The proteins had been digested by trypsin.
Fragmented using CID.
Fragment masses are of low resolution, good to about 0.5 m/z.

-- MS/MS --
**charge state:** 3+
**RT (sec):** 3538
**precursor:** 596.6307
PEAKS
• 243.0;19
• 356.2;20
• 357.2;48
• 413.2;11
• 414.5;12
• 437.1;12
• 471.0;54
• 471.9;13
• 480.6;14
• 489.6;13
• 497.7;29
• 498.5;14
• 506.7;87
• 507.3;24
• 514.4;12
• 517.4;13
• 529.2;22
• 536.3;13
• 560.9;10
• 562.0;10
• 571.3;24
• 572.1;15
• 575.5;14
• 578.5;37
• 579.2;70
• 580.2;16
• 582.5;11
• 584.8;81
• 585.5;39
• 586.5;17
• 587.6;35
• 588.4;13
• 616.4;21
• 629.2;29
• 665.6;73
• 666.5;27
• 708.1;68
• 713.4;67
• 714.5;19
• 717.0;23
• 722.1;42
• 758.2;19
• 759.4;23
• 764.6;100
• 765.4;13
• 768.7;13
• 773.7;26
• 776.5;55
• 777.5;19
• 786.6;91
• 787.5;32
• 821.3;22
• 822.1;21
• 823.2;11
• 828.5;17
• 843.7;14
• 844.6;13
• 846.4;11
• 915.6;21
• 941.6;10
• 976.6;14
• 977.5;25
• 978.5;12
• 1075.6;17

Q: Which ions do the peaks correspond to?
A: 243.0 b2+; 356.2 b3+; 357.2 y6++; 413.2 b4+; 506.7 y9++; 514.4 b5+; 517.4 y4+; 616.4 y5+; 629.2 b6+; 713.4 y6+; 714.5 y6+ isotope; 717.0 y13++; 759.4 b7-NH3+; 773.7 y14++; 776.5 b7+; 777.5 b7+ isotope; 828.5 y7+; 915.6 y8+; 1075.6 b10+

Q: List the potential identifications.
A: NQLGTDFPSDPVEQLK
Conf.: 99%

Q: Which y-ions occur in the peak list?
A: y4, y5, y6, y7, y8, y9, y13 and y14.

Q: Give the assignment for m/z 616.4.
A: m/z 616.4 is assigned as y5+, that is, the last 5 residues (VEQLK), charge 1+.